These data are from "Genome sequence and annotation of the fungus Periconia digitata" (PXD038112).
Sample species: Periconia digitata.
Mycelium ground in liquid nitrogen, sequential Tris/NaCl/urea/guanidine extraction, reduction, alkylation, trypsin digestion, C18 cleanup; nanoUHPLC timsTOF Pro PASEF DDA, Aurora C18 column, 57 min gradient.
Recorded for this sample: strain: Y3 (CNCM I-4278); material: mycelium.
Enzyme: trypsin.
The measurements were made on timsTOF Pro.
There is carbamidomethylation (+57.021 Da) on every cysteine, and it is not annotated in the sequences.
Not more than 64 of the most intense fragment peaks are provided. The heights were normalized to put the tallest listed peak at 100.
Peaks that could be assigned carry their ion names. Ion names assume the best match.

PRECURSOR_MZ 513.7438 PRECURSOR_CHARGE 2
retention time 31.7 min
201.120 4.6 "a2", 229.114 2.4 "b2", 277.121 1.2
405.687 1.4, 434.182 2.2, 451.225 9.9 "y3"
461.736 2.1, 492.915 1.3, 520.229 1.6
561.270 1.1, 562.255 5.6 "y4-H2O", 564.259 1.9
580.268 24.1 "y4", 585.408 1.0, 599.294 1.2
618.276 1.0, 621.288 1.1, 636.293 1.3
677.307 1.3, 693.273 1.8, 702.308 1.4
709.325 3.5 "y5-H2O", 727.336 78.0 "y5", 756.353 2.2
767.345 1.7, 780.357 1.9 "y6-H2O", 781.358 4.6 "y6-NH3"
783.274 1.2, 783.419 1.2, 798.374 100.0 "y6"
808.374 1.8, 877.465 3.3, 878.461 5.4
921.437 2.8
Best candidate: DLAFEFER
Est. probability: 99%
Modifications: none | Elemental formula: C47H67N11O15 | Calculated mass: 1025.4818 Da | Mass error: -8.5 ppm | Protein match: RRM domain-containing protein (PDIGIT_LOCUS8594, A0A9W4XS37) | Position in protein: 22-29 | Species: Periconia digitata | Neutral mass: 1025.473 Da